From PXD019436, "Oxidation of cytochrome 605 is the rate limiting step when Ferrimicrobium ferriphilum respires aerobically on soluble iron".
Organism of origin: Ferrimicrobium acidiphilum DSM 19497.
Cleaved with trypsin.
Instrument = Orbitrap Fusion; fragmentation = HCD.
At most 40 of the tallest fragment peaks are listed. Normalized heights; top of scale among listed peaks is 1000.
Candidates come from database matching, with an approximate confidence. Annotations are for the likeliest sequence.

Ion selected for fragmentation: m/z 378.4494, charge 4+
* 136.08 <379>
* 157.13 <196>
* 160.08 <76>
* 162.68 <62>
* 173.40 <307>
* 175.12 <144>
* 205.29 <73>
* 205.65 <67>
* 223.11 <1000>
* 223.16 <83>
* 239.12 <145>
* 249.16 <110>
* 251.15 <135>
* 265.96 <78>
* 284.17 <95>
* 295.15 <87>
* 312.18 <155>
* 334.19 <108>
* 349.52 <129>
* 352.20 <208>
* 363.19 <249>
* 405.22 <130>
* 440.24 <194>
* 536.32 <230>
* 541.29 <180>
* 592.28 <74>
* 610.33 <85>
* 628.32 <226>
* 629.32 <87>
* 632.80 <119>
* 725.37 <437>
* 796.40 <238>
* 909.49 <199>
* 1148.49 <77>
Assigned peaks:
136.08,Y immonium
175.12,y1
223.11,a2
223.16,int HL-28
239.12,int TH
251.15,int HL
295.15,y2-17
312.18,y2
334.19,int ITH-18
349.52,y9(3+)
352.20,int ITH
363.19,y6(2+)
440.24,y3
541.29,y4
628.32,y5
725.37,y6
796.40,y7
909.49,y8
Interpretation: SYITHLAPSTQHR
Confidence: firm
PTMs: none
Chemical formula: C66H103N21O20
Calculated mass: 1509.7688 Da
Backbone bonds with an ion: 9 of 12
Order taken from the database: S1-T4